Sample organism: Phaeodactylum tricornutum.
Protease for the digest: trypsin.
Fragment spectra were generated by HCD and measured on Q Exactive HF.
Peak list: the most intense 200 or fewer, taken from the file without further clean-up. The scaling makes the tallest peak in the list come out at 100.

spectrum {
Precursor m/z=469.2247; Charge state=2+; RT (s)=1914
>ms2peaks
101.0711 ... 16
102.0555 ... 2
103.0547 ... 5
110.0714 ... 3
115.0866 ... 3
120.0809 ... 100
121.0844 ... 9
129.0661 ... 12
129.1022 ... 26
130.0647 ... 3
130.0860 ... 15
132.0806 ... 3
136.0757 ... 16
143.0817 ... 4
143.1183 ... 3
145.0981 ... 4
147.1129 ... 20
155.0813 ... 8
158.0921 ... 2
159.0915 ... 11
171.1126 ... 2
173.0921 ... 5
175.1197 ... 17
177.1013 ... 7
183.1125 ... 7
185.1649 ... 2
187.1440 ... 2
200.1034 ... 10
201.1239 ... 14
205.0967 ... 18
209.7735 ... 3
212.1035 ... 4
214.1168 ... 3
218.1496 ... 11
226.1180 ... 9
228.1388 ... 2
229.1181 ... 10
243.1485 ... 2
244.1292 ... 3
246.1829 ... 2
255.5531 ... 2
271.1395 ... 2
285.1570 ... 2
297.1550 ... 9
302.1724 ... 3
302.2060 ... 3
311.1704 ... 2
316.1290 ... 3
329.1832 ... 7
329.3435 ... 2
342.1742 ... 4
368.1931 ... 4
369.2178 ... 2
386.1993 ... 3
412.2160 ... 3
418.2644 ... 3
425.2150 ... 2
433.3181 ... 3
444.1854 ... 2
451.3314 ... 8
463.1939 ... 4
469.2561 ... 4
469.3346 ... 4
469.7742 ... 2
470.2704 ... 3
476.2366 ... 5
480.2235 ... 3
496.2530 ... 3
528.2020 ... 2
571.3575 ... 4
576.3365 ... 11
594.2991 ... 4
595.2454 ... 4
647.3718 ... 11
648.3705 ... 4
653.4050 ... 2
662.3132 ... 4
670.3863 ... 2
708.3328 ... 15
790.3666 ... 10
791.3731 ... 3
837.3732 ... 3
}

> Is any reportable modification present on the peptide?
No modifications to list.

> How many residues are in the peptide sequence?
8 amino acid residues.

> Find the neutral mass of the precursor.
936.435 Da, found by subtracting 1.00728 from the m/z and multiplying the difference by 2.

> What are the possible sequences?
1. FGAWEEAK, almost certain

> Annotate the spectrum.
immonium E at 102.06, immonium F at 120.08, immonium F isotope at 121.08, y_1-H2O at 129.10, y_1-NH3 at 130.09, y_1 at 147.11, immonium W at 159.09, a_2 at 177.10, y_2-NH3 at 201.12, b_2 at 205.10, y_2 at 218.15, int. WE at 316.13, y_3-H2O at 329.18, int. GAWE at 444.19, y_4 at 476.24, y_5 at 662.31, y_7 at 790.37, y_7 isotope at 791.37
Probably mixed in: GAAAAATAAVAGTATVK/3 at m/z 467.93, with b_2 at 129.07, b_3 at 200.10, y_2 at 246.18, b_4 at 271.14, b_5 at 342.17, y_4 at 418.26, y_6 at 576.34, y_7 at 647.37